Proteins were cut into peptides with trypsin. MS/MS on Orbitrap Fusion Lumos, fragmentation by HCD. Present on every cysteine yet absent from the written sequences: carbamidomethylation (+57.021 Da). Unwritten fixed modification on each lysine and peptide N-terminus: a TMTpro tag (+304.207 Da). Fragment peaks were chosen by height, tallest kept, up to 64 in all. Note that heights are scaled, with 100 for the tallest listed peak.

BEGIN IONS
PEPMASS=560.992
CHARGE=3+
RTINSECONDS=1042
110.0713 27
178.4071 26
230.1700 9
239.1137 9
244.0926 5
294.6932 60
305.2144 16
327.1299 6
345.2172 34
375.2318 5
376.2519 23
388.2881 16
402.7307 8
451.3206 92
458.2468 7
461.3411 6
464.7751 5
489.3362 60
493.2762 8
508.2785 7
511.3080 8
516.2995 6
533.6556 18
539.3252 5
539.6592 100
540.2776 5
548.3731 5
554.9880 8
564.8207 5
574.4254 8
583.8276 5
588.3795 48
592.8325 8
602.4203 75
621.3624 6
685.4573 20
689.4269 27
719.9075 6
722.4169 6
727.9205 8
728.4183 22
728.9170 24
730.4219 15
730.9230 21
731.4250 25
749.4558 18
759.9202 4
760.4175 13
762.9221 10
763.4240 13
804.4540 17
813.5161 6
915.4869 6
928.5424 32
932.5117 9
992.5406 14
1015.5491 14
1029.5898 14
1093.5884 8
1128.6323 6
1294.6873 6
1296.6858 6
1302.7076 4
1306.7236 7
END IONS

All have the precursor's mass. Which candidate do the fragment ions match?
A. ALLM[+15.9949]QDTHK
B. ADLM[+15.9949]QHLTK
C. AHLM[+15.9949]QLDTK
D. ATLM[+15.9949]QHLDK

Candidate A: ALLM[+15.9949]QDTHK.

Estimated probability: 99%
Labelled peaks: 110.0713 [imm. H]; 239.1137 [int(TH)]; 244.0926 [int(QD)]; 294.6932 [y2(2+)]; 305.2144 [tag ion]; 345.2172 [y3(2+)]; 376.2519 [b1]; 402.7307 [y4(2+)]; 451.3206 [y1]; 458.2468 [y5-NH3(2+)]; 461.3411 [a2]; 489.3362 [b2]; 508.2785 [y6-CH4SO(2+)]; 539.6592 [prec-CH4SO(3+)]; 540.2776 [y6(2+)]; 554.9880 [prec-H2O(3+)]; 574.4254 [a3]; 588.3795 [y2]; 602.4203 [b3]; 685.4573 [b4-CH4SO]; 689.4269 [y3]; 749.4558 [b4]; 804.4540 [y4]; 813.5161 [b5-CH4SO]; 915.4869 [y5-NH3]; 928.5424 [b6-CH4SO]; 932.5117 [y5]; 992.5406 [b6]; 1015.5491 [y6-CH4SO]; 1029.5898 [b7-CH4SO]; 1093.5884 [b7]; 1128.6323 [y7-CH4SO]